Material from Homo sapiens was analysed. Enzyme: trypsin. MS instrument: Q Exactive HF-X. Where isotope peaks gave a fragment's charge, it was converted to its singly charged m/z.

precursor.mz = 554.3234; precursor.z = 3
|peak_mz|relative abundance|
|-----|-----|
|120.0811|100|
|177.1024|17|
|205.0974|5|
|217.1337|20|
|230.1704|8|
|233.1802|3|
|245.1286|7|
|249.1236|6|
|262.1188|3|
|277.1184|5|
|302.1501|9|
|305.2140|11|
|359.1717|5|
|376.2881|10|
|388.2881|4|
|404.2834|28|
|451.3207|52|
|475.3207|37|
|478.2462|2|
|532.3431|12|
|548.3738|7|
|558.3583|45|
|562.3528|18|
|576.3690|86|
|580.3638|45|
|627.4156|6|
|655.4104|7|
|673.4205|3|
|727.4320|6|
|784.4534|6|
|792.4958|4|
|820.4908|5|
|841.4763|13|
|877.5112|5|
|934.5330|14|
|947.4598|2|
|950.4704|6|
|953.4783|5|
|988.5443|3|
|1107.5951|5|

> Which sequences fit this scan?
{"[TMTpro]-VATPFGGFEK[TMTpro]": 0.99}

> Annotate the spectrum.
451.3207 y1 +K[TMTpro], 580.3638 y2 +E, 727.4320 y3 +F, 784.4534 y4 +G, 841.4763 y5 +G, 988.5443 y6 +F, 404.2834 b1 +[TMTpro]-V, 475.3207 b2 +A, 576.3690 b3 +T, 673.4205 b4 +P, 820.4908 b5 +F, 877.5112 b6 +G, 934.5330 b7 +G, 562.3528 y2-H2O, 558.3583 b3-H2O, 655.4104 b4-H2O, 376.2881 a1, 548.3738 a3, 792.4958 a5, 177.1024 int FG-CO, 205.0974 int FG, 217.1337 int PF-CO, 245.1286 int PF, 249.1236 int FE-CO, 262.1188 int FGG, 277.1184 int FE, 302.1501 int PFG, 359.1717 int PFGG, 120.0811 imm. F, 305.2140 cleaved tag

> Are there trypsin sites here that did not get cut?
Missed sites: 0.

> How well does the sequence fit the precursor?
The calculated m/z is 554.3233, so the error is +0.1 ppm.

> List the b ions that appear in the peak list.
b1, b2, b3, b4, b5, b6 and b7.